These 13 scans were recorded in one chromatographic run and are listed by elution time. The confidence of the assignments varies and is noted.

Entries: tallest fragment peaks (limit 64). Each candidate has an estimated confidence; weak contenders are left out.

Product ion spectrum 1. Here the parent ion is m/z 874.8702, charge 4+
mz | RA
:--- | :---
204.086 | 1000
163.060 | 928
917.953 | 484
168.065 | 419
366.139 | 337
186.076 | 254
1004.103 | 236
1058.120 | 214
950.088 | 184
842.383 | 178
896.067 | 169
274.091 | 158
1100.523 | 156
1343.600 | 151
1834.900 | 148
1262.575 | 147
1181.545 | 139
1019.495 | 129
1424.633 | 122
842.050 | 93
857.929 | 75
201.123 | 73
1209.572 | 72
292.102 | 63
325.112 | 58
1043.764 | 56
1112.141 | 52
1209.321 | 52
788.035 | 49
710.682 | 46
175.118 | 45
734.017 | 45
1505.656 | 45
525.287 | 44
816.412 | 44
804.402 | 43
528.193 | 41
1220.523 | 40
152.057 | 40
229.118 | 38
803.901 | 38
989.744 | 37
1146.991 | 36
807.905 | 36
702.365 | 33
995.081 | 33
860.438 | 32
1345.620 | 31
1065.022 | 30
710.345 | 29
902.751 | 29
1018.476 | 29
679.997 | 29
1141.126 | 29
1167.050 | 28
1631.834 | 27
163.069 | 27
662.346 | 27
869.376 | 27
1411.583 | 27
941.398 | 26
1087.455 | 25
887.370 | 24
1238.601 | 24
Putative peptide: DLGPTLANSTHHNVR, glycosylated (about 1865 Da of glycan, composition uncertain) (0.90)
Matched peaks: 175.118 -> y1, 525.287 -> y4, 662.346 -> y5, 702.365 -> y13^2, 229.118 -> b2, 1018.476 -> y9-NH3, 201.123 -> a2, 168.065 -> HexNAc-2H2O oxonium, 186.076 -> HexNAc-H2O oxonium, 204.086 -> HexNAc oxonium, 366.139 -> HexHexNAc oxonium, 528.193 -> Hex2HexNAc oxonium, 679.997 -> Y2^3, 734.017 -> Y3^3, 788.035 -> Y4^3, 816.412 -> Y0^2, 842.050 -> Y5^3, 917.953 -> Y1^2, 1019.495 -> Y2^2, 1100.523 -> Y3^2, 1181.545 -> Y4^2, 1262.575 -> Y5^2, 1834.900 -> Y1, 842.383 -> Y5^3 M+1

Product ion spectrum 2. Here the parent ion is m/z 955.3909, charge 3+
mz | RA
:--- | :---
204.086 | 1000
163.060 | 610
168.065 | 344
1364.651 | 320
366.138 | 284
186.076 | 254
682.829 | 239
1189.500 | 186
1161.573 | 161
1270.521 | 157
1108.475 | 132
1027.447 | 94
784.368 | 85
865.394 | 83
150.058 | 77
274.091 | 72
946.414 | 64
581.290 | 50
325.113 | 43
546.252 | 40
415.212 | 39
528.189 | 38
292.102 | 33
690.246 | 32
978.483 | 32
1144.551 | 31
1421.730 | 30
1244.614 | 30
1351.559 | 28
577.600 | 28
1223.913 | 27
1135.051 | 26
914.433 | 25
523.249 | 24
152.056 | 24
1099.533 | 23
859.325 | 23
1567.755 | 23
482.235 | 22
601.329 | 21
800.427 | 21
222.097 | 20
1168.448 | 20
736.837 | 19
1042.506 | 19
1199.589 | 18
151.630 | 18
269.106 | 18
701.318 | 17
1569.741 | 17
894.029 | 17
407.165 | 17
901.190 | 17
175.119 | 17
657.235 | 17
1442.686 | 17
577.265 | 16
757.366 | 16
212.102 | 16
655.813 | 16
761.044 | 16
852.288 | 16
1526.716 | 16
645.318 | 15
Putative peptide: NSTTLVMHMK, glycosylated (about 1703 Da of glycan, composition uncertain) (0.90)
Matched peaks: 415.212 -> y3, 546.252 -> y4, 645.318 -> y5, 168.065 -> HexNAc-2H2O oxonium, 186.076 -> HexNAc-H2O oxonium, 204.086 -> HexNAc oxonium, 366.138 -> HexHexNAc oxonium, 523.249 -> Y2^3, 528.189 -> Hex2HexNAc oxonium, 577.265 -> Y3^3, 581.290 -> Y0^2, 682.829 -> Y1^2, 784.368 -> Y2^2, 865.394 -> Y3^2, 946.414 -> Y4^2, 1027.447 -> Y5^2, 1161.573 -> Y0, 1364.651 -> Y1, 1567.755 -> Y2, 269.106 -> int(MH), 577.600 -> Y3^3 M+1

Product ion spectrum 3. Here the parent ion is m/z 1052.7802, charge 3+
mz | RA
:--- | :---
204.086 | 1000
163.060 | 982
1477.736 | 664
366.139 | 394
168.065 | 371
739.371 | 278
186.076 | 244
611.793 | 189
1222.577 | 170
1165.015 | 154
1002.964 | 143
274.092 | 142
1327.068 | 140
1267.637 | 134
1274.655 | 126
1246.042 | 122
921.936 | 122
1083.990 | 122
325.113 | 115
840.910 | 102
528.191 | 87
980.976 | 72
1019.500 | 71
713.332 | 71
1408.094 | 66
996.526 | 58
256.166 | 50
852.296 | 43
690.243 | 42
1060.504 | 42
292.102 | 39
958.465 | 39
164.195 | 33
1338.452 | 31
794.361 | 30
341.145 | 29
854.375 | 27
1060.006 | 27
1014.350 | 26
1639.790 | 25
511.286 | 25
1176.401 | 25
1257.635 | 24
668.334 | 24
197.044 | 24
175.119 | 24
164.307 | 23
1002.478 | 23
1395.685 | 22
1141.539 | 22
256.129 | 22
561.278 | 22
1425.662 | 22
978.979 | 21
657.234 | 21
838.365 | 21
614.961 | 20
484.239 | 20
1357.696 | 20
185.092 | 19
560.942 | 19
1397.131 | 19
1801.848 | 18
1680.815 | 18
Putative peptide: unknown

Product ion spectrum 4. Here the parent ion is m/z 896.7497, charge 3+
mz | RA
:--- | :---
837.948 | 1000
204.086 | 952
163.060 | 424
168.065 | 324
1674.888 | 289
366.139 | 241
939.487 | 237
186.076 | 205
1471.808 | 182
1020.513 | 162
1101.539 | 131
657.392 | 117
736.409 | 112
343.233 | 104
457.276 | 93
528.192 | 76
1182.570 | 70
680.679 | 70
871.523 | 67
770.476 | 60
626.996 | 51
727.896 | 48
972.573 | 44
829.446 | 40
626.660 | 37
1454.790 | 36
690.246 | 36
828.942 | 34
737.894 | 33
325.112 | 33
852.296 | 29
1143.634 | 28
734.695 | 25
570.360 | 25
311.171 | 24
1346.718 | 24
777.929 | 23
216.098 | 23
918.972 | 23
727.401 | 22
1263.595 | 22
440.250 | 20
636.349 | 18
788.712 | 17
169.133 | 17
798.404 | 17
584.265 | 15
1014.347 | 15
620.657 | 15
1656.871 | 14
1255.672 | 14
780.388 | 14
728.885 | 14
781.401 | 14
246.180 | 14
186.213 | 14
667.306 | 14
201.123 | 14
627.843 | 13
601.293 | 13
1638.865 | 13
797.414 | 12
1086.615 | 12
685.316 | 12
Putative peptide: LSQGN(HexNAc2Hex5)TTLSINPVK (0.90)
Calculated monoisotopic mass: 2687.2271 Da; Residues whose order the peaks leave open: L1-S2, V13-K14
Matched peaks: 246.180 -> y2, 343.233 -> y3, 457.276 -> y4, 570.360 -> y5, 657.392 -> y6, 770.476 -> y7, 871.523 -> y8, 972.573 -> y9, 1086.615 -> y10, 1143.634 -> y11, 636.349 -> y12^2, 201.123 -> b2, 601.293 -> b6, 440.250 -> y4-NH3, 627.843 -> y12-NH3^2, 311.171 -> b3-H2O, 584.265 -> b6-NH3, 685.316 -> b7-NH3, 797.414 -> b8-H2O, 798.404 -> b8-NH3, 168.065 -> HexNAc-2H2O oxonium, 186.076 -> HexNAc-H2O oxonium, 204.086 -> HexNAc oxonium, 366.139 -> HexHexNAc oxonium, 528.192 -> Hex2HexNAc oxonium, 626.660 -> Y2^3, 680.679 -> Y3^3, 734.695 -> Y4^3, 736.409 -> Y0^2, 788.712 -> Y5^3, 837.948 -> Y1^2, 939.487 -> Y2^2, 1020.513 -> Y3^2, 1101.539 -> Y4^2, 1182.570 -> Y5^2, 1471.808 -> Y0, 1674.888 -> Y1, 216.098 -> int(SQ), 626.996 -> Y2^3 M+1

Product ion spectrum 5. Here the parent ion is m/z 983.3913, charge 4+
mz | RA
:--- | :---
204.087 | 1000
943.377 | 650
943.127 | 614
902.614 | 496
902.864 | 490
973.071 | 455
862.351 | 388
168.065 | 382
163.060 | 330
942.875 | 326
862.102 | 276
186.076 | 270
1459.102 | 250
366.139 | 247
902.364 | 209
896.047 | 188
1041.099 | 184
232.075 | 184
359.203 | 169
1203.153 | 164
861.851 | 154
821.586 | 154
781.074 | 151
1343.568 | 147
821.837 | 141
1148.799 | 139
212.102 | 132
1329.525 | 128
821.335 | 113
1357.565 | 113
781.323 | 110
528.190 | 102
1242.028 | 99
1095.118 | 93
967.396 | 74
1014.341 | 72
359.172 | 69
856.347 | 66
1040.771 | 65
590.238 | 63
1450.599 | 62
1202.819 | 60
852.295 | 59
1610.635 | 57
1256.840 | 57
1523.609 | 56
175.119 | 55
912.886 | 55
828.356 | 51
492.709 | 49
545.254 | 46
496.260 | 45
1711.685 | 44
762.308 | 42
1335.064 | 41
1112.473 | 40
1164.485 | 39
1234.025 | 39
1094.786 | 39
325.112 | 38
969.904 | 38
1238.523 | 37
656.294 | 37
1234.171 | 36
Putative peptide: C(cam)APNFWN(HexNAc2Hex5)LTSGHGC(cam)QPC(cam)AC(cam)HPSR (0.90)
Calculated monoisotopic mass: 3929.5384 Da; Residues whose order the peaks leave open: C1-A2, P3-F5, G11-H12, G13-C14, P16-A18, P21-S22
Matched peaks: 175.119 -> y1, 359.203 -> y3, 496.260 -> y4, 656.294 -> y5, 492.709 -> y8^2, 1112.473 -> y9, 1329.525 -> y11, 1523.609 -> y13, 762.308 -> y13^2, 1610.635 -> y14, 1711.685 -> y15, 856.347 -> y15^2, 912.886 -> y16^2, 969.904 -> y17^2, 1242.028 -> y21^2, 828.356 -> y21^3, 232.075 -> b2, 590.238 -> b5, 168.065 -> HexNAc-2H2O oxonium, 186.076 -> HexNAc-H2O oxonium, 204.087 -> HexNAc oxonium, 366.139 -> HexHexNAc oxonium, 528.190 -> Hex2HexNAc oxonium, 821.335 -> Y3^4, 861.851 -> Y4^4, 902.364 -> Y5^4, 973.071 -> Y1^3, 1040.771 -> Y2^3, 1094.786 -> Y3^3, 1148.799 -> Y4^3, 1202.819 -> Y5^3, 1357.565 -> Y0^2, 1459.102 -> Y1^2, 212.102 -> int(PN), 359.172 -> int(PNF), 545.254 -> int(PNFW), 821.586 -> Y3^4 M+1, 821.837 -> Y3^4 M+2, 862.102 -> Y4^4 M+1, 862.351 -> Y4^4 M+2, 902.614 -> Y5^4 M+1, 902.864 -> Y5^4 M+2, 1041.099 -> Y2^3 M+1, 1095.118 -> Y3^3 M+1, 1203.153 -> Y5^3 M+1

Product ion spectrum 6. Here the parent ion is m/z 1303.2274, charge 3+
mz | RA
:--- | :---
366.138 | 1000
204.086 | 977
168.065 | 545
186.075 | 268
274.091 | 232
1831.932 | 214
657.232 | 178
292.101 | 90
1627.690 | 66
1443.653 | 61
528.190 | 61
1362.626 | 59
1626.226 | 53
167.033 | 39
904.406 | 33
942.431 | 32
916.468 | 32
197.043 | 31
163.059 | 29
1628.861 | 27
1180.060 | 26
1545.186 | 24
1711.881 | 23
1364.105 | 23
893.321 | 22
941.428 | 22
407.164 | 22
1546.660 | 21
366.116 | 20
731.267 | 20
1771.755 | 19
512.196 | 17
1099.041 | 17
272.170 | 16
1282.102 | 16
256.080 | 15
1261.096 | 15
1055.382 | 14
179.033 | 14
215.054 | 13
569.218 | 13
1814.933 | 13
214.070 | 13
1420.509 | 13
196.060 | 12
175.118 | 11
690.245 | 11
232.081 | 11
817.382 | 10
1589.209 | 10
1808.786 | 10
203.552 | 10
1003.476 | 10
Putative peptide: LLLTANVSSENNTPR carrying about 2279 Da of N-glycan of unsettled composition (0.90)
Matched peaks: 175.118 -> y1, 272.170 -> y2, 817.382 -> y7, 904.406 -> y8, 1003.476 -> y9, 168.065 -> HexNAc-2H2O oxonium, 186.075 -> HexNAc-H2O oxonium, 204.086 -> HexNAc oxonium, 274.091 -> NeuAc-H2O oxonium, 292.101 -> NeuAc oxonium, 366.138 -> HexHexNAc oxonium, 528.190 -> Hex2HexNAc oxonium, 657.232 -> HexHexNAcNeuAc oxonium, 916.468 -> Y1^2, 1099.041 -> Y3^2, 1180.060 -> Y4^2, 1261.096 -> Y5^2, 1628.861 -> Y0, 1831.932 -> Y1

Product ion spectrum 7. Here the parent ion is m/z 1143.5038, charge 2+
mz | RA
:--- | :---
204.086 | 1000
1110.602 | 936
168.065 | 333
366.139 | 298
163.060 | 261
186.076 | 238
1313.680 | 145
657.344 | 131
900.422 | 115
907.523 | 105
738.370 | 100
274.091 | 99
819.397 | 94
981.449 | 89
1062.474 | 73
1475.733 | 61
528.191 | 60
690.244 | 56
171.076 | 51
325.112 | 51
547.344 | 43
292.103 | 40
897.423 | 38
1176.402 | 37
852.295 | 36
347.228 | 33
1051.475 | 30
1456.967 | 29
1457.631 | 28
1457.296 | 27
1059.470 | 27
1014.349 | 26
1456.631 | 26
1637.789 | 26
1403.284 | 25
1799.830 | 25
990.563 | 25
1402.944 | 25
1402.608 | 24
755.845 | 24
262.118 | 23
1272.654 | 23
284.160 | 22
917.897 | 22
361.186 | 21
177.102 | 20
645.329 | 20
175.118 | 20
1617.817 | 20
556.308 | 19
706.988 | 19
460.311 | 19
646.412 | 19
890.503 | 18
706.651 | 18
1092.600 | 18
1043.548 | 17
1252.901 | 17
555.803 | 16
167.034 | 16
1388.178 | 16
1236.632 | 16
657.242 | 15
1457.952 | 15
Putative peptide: FNVSLTVK plus an N-glycan near 1378 Da; its composition is open (0.90)
Matched peaks: 347.228 -> y3, 460.311 -> y4, 547.344 -> y5, 646.412 -> y6, 262.118 -> b2, 361.186 -> b3, 168.065 -> HexNAc-2H2O oxonium, 186.076 -> HexNAc-H2O oxonium, 204.086 -> HexNAc oxonium, 366.139 -> HexHexNAc oxonium, 528.191 -> Hex2HexNAc oxonium, 555.803 -> Y1^2, 657.344 -> Y2^2, 738.370 -> Y3^2, 819.397 -> Y4^2, 900.422 -> Y5^2, 907.523 -> Y0, 1110.602 -> Y1, 1313.680 -> Y2, 1475.733 -> Y3, 1637.789 -> Y4, 1799.830 -> Y5, 556.308 -> Y1^2 M+1

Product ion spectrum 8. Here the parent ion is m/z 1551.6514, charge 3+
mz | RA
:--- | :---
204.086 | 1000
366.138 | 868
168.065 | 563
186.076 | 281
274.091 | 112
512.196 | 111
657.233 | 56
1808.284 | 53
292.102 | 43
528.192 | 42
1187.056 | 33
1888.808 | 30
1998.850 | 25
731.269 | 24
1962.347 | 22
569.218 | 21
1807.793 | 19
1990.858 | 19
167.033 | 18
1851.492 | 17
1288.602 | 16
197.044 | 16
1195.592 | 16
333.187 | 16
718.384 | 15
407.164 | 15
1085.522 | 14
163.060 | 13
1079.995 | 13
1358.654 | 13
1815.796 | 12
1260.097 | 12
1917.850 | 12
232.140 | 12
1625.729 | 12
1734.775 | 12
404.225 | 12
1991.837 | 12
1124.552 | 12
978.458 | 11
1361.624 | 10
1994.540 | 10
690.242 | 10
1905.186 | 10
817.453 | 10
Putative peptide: ITPNNNGTYAC(cam)FVSNLATGR carrying about 2483 Da of N-glycan of unsettled composition (0.90)
Matched peaks: 232.140 -> y2, 333.187 -> y3, 404.225 -> y4, 718.384 -> y7, 817.453 -> y8, 1124.552 -> y10, 1195.592 -> y11, 1358.654 -> y12, 978.458 -> y18^2, 168.065 -> HexNAc-2H2O oxonium, 186.076 -> HexNAc-H2O oxonium, 204.086 -> HexNAc oxonium, 366.138 -> HexHexNAc oxonium, 512.196 -> HexHexNAcFuc oxonium, 528.192 -> Hex2HexNAc oxonium, 1085.522 -> Y0^2, 1187.056 -> Y1^2, 1260.097 -> Y1+Fuc^2, 1288.602 -> Y2^2, 1361.624 -> Y2+Fuc^2

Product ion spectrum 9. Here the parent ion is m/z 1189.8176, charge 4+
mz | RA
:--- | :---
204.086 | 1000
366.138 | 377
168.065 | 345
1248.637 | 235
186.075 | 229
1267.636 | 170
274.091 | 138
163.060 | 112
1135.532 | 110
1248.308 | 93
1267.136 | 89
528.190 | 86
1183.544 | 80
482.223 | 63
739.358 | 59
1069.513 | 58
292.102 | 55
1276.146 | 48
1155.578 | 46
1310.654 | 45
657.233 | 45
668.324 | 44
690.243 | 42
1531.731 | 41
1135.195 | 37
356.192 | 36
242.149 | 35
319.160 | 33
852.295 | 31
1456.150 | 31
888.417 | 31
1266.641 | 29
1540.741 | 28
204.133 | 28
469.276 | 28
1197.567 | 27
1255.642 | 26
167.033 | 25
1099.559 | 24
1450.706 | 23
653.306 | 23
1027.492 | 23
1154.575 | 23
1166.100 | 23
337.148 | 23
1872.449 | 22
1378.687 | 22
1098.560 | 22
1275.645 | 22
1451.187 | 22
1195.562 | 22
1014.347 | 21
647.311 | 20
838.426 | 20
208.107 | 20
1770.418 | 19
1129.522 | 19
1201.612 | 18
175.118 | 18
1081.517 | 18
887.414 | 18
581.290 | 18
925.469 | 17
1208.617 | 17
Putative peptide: IQNILSEKPTVTTVYANNGSVLQGSSVASVYDGK with an N-glycan of about 1216 Da, composition not settled (0.90)
Matched peaks: 204.133 -> y2, 319.160 -> y3, 482.223 -> y4, 581.290 -> y5, 668.324 -> y6, 739.358 -> y7, 838.426 -> y8, 925.469 -> y9, 1069.513 -> y11, 1197.567 -> y12, 1310.654 -> y13, 242.149 -> b2, 356.192 -> b3, 469.276 -> b4, 647.311 -> y13-NH3^2, 168.065 -> HexNAc-2H2O oxonium, 186.075 -> HexNAc-H2O oxonium, 204.086 -> HexNAc oxonium, 366.138 -> HexHexNAc oxonium, 528.190 -> Hex2HexNAc oxonium, 1248.308 -> Y1^3, 1770.418 -> Y0^2, 1248.637 -> Y1^3 M+1

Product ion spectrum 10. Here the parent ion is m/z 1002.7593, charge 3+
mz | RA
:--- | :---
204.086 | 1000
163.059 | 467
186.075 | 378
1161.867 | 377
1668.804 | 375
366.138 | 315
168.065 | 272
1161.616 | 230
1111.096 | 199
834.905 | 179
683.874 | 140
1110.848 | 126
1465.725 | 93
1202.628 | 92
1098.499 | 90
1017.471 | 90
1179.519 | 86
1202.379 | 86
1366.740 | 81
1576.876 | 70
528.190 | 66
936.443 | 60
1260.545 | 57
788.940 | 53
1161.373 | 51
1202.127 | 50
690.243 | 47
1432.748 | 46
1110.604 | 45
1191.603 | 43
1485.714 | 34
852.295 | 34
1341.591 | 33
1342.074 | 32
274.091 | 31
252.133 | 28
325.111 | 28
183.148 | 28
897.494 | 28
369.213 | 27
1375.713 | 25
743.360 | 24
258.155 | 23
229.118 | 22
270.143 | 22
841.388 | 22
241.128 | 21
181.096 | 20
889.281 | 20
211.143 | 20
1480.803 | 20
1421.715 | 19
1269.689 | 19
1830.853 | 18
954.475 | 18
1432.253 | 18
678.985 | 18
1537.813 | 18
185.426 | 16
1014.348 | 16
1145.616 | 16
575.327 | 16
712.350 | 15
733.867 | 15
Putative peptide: not identified

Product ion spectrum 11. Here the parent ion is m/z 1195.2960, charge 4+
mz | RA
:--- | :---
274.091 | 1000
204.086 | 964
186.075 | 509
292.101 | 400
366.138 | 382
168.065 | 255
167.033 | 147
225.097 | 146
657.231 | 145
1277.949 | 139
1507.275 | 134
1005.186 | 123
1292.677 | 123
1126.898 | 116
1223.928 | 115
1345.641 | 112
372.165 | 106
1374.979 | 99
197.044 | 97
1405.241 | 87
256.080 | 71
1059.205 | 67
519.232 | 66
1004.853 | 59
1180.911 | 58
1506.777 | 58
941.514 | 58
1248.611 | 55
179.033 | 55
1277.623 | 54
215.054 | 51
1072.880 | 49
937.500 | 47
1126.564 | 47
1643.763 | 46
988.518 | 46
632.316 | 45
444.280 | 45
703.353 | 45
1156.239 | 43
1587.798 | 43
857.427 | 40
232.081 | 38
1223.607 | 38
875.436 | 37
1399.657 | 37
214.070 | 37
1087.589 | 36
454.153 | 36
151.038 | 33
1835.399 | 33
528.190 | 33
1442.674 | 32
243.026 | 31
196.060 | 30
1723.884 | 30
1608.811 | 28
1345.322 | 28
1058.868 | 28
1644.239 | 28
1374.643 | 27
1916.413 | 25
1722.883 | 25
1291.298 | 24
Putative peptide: SHFFLATALVTESIPAEHVVTDSPIK and O-linked sugar of composition HexNAc3Hex3NeuAc3 (+1968.683 Da), position not fixed by the fragments (0.90)
Matched peaks: 444.280 -> y4, 1292.677 -> y12, 1722.883 -> y16, 225.097 -> b2, 372.165 -> b3, 519.232 -> b4, 632.316 -> b5, 703.353 -> b6, 875.436 -> b8, 988.518 -> b9, 1087.589 -> b10, 857.427 -> b8-H2O, 168.065 -> HexNAc-2H2O oxonium, 186.075 -> HexNAc-H2O oxonium, 204.086 -> HexNAc oxonium, 274.091 -> NeuAc-H2O oxonium, 292.101 -> NeuAc oxonium, 366.138 -> HexHexNAc oxonium, 528.190 -> Hex2HexNAc oxonium, 657.231 -> HexHexNAcNeuAc oxonium, 1004.853 -> Y1^3, 1405.241 -> Y0^2, 1506.777 -> Y1^2, 1005.186 -> Y1^3 M+1, 1507.275 -> Y1^2 M+1, 1723.884 -> y16 M+1

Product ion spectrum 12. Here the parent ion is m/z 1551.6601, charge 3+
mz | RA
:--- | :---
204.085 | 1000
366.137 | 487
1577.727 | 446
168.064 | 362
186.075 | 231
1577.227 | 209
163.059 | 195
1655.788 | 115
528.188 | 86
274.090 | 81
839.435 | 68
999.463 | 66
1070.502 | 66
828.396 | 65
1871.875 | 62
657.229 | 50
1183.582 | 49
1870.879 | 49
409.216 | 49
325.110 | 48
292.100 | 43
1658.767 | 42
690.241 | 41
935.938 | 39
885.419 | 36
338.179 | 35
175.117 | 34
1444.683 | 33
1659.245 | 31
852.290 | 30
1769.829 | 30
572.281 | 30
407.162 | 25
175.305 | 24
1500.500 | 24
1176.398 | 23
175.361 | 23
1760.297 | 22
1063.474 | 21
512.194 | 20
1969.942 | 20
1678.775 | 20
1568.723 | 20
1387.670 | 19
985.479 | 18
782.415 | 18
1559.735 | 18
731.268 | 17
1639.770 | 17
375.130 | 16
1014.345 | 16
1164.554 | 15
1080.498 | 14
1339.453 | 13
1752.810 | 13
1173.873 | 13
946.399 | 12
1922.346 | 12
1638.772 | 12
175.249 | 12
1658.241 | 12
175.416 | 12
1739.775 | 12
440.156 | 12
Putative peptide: ENMTFGSTLVTNPNGGFLAC(cam)GPLYAYR plus an N-glycan near 1703 Da; its composition is open (0.90)
Matched peaks: 175.117 -> y1, 338.179 -> y2, 409.216 -> y3, 572.281 -> y4, 782.415 -> y6, 839.435 -> y7, 999.463 -> y8, 1070.502 -> y9, 1183.582 -> y10, 1387.670 -> y12, 1444.683 -> y13, 1655.788 -> y15, 828.396 -> y15^2, 1769.829 -> y16, 885.419 -> y16^2, 1870.879 -> y17, 935.938 -> y17^2, 1969.942 -> y18, 985.479 -> y18^2, 375.130 -> b3, 1080.498 -> b10, 1638.772 -> y15-NH3, 1752.810 -> y16-NH3, 1063.474 -> b10-NH3, 168.064 -> HexNAc-2H2O oxonium, 186.075 -> HexNAc-H2O oxonium, 204.085 -> HexNAc oxonium, 366.137 -> HexHexNAc oxonium, 528.188 -> Hex2HexNAc oxonium, 1577.227 -> Y1^2, 1678.775 -> Y2^2, 1577.727 -> Y1^2 M+1, 1639.770 -> y15-NH3 M+1, 1871.875 -> y17 M+1

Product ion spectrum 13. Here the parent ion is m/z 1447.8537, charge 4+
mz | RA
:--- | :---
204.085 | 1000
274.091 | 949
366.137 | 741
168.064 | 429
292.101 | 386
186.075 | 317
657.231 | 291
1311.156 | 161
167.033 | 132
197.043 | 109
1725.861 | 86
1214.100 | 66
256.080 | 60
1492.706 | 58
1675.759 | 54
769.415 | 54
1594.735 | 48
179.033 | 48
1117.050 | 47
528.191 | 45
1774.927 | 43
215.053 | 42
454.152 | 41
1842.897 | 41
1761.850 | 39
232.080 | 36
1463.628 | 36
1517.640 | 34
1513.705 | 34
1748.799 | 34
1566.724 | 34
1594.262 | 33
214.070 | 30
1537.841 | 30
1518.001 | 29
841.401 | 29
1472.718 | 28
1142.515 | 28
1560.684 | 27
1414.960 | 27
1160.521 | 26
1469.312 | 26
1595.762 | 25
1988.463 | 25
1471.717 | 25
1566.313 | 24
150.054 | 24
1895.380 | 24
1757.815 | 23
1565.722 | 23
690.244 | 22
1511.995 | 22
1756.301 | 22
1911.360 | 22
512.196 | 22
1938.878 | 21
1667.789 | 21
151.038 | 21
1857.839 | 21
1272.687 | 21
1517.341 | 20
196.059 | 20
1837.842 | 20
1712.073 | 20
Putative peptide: unidentified

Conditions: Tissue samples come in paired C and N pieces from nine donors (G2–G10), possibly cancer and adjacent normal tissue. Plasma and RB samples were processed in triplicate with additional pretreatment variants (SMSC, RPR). The peptides come from proteins digested with trypsin. Fragmented by HCD.